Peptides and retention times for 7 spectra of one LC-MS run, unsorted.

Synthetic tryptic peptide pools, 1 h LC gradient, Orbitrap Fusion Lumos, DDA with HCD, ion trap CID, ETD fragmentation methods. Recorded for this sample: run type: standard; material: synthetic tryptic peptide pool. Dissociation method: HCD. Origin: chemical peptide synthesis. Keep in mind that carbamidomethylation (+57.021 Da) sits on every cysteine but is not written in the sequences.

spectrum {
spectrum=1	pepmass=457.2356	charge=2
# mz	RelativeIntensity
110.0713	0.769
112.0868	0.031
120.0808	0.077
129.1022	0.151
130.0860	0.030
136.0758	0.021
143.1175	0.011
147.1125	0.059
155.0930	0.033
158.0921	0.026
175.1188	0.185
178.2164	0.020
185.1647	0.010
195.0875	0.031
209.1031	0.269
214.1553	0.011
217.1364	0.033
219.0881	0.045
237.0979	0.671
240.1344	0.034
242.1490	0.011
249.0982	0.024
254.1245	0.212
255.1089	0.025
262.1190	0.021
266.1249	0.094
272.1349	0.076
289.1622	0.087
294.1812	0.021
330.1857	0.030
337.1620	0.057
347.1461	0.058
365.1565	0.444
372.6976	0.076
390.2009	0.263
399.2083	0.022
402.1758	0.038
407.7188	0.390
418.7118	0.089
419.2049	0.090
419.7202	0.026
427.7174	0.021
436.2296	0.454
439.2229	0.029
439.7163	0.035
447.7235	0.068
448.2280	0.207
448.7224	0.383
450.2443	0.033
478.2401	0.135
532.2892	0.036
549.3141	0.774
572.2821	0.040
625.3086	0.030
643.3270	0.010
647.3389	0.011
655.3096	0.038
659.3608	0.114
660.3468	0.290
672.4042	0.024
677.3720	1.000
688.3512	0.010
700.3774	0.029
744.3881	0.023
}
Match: [Acetyl]-GHQIFNR (probable)
Ion assignments: y5 (677.3720) | y4 (549.3141) | immonium H (110.0713) | b2 (237.0979) | y3 (436.2296) | b3 (365.1565) | y6(2+) (407.7188) | p-17(2+) (448.7224) | y5-17 (660.3468) | a2 (209.1031) | p-18(2+) (448.2280) | y1 (175.1188) | b4 (478.2401) | internal HQ (266.1249) | y3-17 (419.2049) | y2 (289.1622) | immonium F (120.0808) | y2-17 (272.1349) | b3-18 (347.1461) | a3 (337.1620) | b2-18 (219.0881) | y4-17 (532.2892) | a4 (450.2443) | immonium R-17 (112.0868) | b5 (625.3086) | y1-17 (158.0921) | y6-17(2+) (399.2083) | internal FN (262.1190) | internal QI-28 (214.1553) | internal QI (242.1490)
Retention time: 23.9 min

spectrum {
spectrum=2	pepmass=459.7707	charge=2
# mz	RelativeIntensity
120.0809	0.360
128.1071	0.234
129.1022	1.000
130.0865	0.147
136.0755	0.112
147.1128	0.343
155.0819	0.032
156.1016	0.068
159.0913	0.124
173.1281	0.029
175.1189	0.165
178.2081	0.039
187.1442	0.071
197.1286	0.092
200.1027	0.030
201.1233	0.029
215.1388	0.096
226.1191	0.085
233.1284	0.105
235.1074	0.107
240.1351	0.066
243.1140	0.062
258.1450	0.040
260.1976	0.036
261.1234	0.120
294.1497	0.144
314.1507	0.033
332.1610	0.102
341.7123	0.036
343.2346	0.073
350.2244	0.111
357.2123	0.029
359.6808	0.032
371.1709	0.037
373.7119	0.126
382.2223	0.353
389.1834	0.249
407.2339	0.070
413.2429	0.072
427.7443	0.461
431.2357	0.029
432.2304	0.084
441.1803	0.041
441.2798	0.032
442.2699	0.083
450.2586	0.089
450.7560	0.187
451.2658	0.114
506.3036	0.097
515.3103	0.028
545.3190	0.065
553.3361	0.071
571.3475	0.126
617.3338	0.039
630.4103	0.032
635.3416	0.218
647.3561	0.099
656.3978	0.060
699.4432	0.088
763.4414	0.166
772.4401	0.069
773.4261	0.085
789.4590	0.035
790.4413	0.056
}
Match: [Acetyl]-IKEVIM[Oxidation]K (probable)
Ion assignments: y1-18 (129.1022) | y6(2+) (382.2223) | y1 (147.1128) | a1 (128.1071) | y5 (635.3416) | p-18(2+) (450.7560) | y6 (763.4414) | y1-17 (130.0865) | y2 (294.1497) | y6-17(2+) (373.7119) | y5-64 (571.3475) | p-17(2+) (451.2658) | y6-64(2+) (350.2244) | y4 (506.3036) | y6-64 (699.4432) | y3-64 (343.2346) | b3 (413.2429) | y3 (407.2339) | b6 (772.4401) | b1 (156.1016) | y5-18 (617.3338) | internal KEV (357.2123)
Retention time: 30.6 min

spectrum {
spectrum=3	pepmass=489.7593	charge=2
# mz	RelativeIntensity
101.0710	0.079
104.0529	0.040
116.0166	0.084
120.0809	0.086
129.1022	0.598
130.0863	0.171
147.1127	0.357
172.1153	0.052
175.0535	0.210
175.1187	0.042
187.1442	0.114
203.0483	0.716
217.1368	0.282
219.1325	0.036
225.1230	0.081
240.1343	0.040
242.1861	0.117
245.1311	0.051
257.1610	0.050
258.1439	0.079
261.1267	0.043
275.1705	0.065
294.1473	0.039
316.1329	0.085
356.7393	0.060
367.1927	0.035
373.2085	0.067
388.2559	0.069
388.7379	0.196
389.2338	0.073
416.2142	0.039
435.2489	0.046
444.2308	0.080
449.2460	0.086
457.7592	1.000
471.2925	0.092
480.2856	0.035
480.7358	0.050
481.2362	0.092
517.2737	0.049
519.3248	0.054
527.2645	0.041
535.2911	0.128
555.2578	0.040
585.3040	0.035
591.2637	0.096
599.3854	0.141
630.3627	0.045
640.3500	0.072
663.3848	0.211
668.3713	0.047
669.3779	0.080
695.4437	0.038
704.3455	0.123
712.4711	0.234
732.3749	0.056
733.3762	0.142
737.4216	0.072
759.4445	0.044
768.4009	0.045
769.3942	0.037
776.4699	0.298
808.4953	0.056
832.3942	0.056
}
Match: [Acetyl]-CLKM[Oxidation]LQK (probable)
Ion assignments: p-64(2+) (457.7592) | b1 (203.0483) | y1-18 (129.1022) | y1 (147.1127) | y6 (776.4699) | y6-64 (712.4711) | y5 (663.3848) | a1 (175.0535) | y6(2+) (388.7379) | y1-17 (130.0863) | y5-64 (599.3854) | y4 (535.2911) | b5 (704.3455) | b4 (591.2637) | y4-64 (471.2925) | b2 (316.1329) | b3 (444.2308) | y2-17 (258.1439) | immonium Q (101.0710) | b5-64 (640.3500) | y3 (388.2559) | y2 (275.1705) | y6-64(2+) (356.7393) | y2-18 (257.1610) | y6-17 (759.4445) | b4-64 (527.2645) | immonium M (104.0529)
Retention time: 24.7 min

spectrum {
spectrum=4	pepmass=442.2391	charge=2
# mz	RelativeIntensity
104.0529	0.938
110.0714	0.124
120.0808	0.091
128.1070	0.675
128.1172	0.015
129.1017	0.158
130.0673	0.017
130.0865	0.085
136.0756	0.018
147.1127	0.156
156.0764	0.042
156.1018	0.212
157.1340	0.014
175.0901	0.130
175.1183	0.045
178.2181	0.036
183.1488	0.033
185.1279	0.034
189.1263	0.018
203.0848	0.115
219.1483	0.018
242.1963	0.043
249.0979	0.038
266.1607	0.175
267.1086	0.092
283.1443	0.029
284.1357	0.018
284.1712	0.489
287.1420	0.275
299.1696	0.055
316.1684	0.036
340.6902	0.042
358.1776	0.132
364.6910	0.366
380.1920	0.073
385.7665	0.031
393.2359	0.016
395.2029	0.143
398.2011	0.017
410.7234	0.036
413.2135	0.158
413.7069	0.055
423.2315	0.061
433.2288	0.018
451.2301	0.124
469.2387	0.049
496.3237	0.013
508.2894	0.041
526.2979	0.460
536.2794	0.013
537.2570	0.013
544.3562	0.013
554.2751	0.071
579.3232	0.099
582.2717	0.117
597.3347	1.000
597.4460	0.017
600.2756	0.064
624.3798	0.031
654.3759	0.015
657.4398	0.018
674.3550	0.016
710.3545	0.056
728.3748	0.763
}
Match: [Acetyl]-LMALEHK (probable)
Ion assignments: y5 (597.3347) | immonium M (104.0529) | y6 (728.3748) | a1 (128.1070) | y2 (284.1712) | y4 (526.2979) | y6(2+) (364.6910) | b2 (287.1420) | b1 (156.1018) | y2-18 (266.1607) | y1-18 (129.1017) | y3 (413.2135) | y1 (147.1127) | y3-18 (395.2029) | b3 (358.1776) | internal MA-28 (175.0901) | internal ALEH (451.2301) | immonium H (110.0714) | internal MA (203.0848) | y5-18 (579.3232) | internal EH (267.1086) | y1-17 (130.0865) | internal LEH (380.1920) | y5(2+) (299.1696) | y4-18 (508.2894) | internal EH-18 (249.0979) | internal MAL (316.1684) | internal AL (185.1279) | p-18(2+) (433.2288) | internal AL-28 (157.1340)
Retention time: 39.8 min

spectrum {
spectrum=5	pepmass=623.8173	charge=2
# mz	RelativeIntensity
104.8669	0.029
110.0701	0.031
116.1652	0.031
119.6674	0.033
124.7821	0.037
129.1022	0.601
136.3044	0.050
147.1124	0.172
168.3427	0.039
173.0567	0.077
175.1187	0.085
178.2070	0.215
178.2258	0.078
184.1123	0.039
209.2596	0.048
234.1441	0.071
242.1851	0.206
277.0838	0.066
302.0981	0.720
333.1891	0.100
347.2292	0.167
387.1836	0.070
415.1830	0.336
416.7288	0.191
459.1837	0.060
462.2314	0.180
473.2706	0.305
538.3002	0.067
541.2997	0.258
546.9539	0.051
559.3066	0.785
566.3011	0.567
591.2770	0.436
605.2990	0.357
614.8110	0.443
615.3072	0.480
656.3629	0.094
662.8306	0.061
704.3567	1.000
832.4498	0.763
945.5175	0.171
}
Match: N[Deamidated]GELKLEEASR (secure)
Ion assignments: y6 (704.3567) | y7 (832.4498) | b3 (302.0981) | y10(2+) (566.3011) | p-17(2+) (615.3072) | p-18(2+) (614.8110) | y5 (591.2770) | b4 (415.1830) | y8(2+) (473.2706) | internal LK (242.1851) | y7(2+) (416.7288) | y4 (462.2314) | y3 (333.1891) | b6 (656.3629) | y1 (175.1187) | b2 (173.0567)
Retention time: 25.2 min

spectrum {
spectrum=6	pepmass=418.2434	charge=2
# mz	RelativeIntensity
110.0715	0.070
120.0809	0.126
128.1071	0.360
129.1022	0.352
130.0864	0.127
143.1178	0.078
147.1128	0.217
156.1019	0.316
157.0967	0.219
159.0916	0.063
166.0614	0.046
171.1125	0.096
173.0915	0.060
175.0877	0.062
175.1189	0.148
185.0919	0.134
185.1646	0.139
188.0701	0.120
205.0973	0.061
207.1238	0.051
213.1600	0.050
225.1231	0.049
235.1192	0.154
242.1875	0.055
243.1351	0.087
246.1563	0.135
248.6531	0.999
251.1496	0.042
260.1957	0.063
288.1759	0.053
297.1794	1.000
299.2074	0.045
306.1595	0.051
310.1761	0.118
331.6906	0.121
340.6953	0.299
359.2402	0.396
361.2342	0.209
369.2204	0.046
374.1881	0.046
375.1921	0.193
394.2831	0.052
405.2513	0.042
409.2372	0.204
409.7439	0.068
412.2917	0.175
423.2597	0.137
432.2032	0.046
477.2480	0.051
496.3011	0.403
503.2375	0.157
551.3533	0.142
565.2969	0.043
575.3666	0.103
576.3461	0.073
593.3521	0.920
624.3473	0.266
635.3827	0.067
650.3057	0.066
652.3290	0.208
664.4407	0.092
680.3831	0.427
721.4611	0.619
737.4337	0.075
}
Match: [Acetyl]-LSPHLAR (probable)
Ion assignments: y5(2+) (297.1794) | y4(2+) (248.6531) | y5 (593.3521) | y6 (680.3831) | y4 (496.3011) | y3 (359.2402) | a1 (128.1071) | b1 (156.1019) | y6(2+) (340.6953) | internal SP-28 (157.0967) | p-18(2+) (409.2372) | internal PH (235.1192) | y1 (175.1189) | y2 (246.1563) | internal SP (185.0919) | y6-18(2+) (331.6906) | b2 (243.1351) | immonium H (110.0715) | b4 (477.2480) | internal PH-28 (207.1238) | b2-18 (225.1231) | internal HL (251.1496)
Retention time: 29.0 min

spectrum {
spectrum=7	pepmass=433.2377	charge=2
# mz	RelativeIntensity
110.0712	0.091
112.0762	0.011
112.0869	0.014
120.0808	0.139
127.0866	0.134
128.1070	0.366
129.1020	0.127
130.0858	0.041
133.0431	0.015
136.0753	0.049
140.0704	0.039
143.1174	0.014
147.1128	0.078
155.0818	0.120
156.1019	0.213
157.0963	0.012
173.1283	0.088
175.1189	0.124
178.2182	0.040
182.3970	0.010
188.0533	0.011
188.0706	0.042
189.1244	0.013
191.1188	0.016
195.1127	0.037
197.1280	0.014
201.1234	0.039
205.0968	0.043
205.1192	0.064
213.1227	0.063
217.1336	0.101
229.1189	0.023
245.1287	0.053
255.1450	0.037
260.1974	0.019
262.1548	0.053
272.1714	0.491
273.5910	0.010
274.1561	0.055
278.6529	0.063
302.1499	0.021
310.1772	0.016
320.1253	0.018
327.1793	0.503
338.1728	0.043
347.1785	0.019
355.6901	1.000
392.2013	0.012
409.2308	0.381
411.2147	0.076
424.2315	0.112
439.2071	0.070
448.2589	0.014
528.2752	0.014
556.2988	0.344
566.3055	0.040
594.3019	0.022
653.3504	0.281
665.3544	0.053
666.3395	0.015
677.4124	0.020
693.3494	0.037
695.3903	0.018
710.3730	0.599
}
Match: [Acetyl]-LGPFHPR (probable)
Ion assignments: y6(2+) (355.6901) | y6 (710.3730) | y5(2+) (327.1793) | y2 (272.1714) | y3 (409.2308) | a1 (128.1070) | y4 (556.2988) | y5 (653.3504) | b1 (156.1019) | immonium F (120.0808) | internal GP-28 (127.0866) | y1 (175.1189) | internal GP (155.0818) | p-18(2+) (424.2315) | internal PF-28 (217.1336) | immonium H (110.0712) | internal GPFH (439.2071) | b2 (213.1227) | y4(2+) (278.6529) | internal PF (245.1287) | a5 (566.3055) | b2-18 (195.1127) | y2-17 (255.1450) | y6-17 (693.3494) | b5 (594.3019) | internal GPF (302.1499) | y6-17(2+) (347.1785) | b3 (310.1772) | immonium R-17 (112.0869) | y3-17 (392.2013)
Retention time: 36.9 min